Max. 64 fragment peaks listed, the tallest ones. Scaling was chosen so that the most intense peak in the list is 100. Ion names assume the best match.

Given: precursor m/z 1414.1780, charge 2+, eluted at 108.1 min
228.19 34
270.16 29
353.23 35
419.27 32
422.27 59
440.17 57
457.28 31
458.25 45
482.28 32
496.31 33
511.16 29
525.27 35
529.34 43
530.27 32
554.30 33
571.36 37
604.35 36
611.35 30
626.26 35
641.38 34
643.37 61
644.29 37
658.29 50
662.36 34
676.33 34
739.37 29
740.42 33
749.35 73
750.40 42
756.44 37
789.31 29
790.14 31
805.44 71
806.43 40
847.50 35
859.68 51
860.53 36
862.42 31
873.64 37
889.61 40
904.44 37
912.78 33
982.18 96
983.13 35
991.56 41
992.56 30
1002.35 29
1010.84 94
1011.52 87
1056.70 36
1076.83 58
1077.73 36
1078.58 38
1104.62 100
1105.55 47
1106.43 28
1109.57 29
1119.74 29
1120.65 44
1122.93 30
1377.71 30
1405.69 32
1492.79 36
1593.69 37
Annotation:
m/z 419.27: b4
m/z 458.25: b5-H2O
m/z 604.35: y5
m/z 676.33: b7
m/z 789.31: b8-H2O
m/z 847.50: y8
m/z 904.44: b9
m/z 1104.62: y11
m/z 1105.55: y11 isotope
m/z 1377.71: y14
m/z 1492.79: y15
Best hit: EMASGLSMPVGFKN(deam)GTDGSLATAINAMR
Assignment confidence: very likely, 90%
Mods: deamidation on N14; Elemental formula: C118H195N33O41S3; Calculated monoisotopic mass: 2826.3350 Da; Precursor error: +2.3 ppm; Matched intensity: 17%; Order not fixed by the main ion series: E1-S4, G5-S7, M8-P9, V10-K13, G15-D17, G18-L20, A21-A23, I24-R28

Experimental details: Digestion enzyme: trypsin. Peptides were fragmented with HCD and the spectra were recorded on Orbitrap Fusion. Expect fragment mass errors of up to 0.5 m/z.